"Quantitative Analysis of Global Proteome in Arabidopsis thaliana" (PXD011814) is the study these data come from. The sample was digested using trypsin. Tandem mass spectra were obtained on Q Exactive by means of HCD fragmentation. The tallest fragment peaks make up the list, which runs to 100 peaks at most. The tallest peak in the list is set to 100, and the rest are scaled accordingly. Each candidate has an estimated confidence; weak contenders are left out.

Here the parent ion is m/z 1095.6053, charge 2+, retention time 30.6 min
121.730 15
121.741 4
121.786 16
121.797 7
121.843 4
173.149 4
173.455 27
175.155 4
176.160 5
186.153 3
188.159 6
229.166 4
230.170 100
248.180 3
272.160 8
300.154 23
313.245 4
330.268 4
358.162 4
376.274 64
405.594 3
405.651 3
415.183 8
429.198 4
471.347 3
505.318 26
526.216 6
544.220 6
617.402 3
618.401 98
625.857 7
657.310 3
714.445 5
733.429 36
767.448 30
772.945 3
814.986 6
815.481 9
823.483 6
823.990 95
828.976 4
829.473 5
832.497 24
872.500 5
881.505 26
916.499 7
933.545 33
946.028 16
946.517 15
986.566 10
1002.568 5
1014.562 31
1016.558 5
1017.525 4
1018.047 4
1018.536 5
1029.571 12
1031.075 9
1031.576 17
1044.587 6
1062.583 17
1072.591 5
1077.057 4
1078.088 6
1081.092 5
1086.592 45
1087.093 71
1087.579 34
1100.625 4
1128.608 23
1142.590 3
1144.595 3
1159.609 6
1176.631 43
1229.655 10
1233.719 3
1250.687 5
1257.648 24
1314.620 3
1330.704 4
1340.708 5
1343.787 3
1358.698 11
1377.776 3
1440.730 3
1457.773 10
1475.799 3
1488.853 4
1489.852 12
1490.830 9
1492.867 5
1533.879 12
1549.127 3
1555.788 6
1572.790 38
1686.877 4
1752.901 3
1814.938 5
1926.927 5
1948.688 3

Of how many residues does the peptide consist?
Residue count: 15.

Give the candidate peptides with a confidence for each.
[Acetyl]-SGLEDIK[TMT6plex]NETVDLEK[TMT6plex] [90%]

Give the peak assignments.
- y1, 376.274
- y2, 505.318
- y3, 618.401
- y4, 733.429
- y5, 832.497
- y6, 933.545
- y7, 1062.583
- y8, 1176.631
- y9, 1533.879
- y9++, 767.448
- y10++, 823.990
- y11++, 881.505
- y12++, 946.028
- y13++, 1002.568
- y14++, 1031.075
- b3, 300.154
- b4, 429.198
- b5, 544.220
- b6, 657.310
- b7, 1014.562
- b8, 1128.608
- b9, 1257.648
- b10, 1358.698
- b11, 1457.773
- b12, 1572.790
- b14, 1814.938
- y5-NH3, 815.481
- y7-H2O, 1044.587
- y8-NH3, 1159.609
- y10-H2O++, 814.986
- y11-H2O++, 872.500
- b5-H2O, 526.216
- b11-NH3, 1440.730
- b12-NH3, 1555.788
- a3, 272.160
- a7, 986.566
- a9, 1229.655
- a10, 1330.704
- p-H2O++, 1086.592
- p-NH3++, 1087.093
- int LED, 358.162
- int GLED, 415.183
- int IK[TMT6plex], 471.347
- intact tag, 230.170
- y14++ 13C, 1031.576

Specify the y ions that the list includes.
y1, y2, y3, y4, y5, y6, y7, y8, y9, y10, y11, y12, y13 and y14.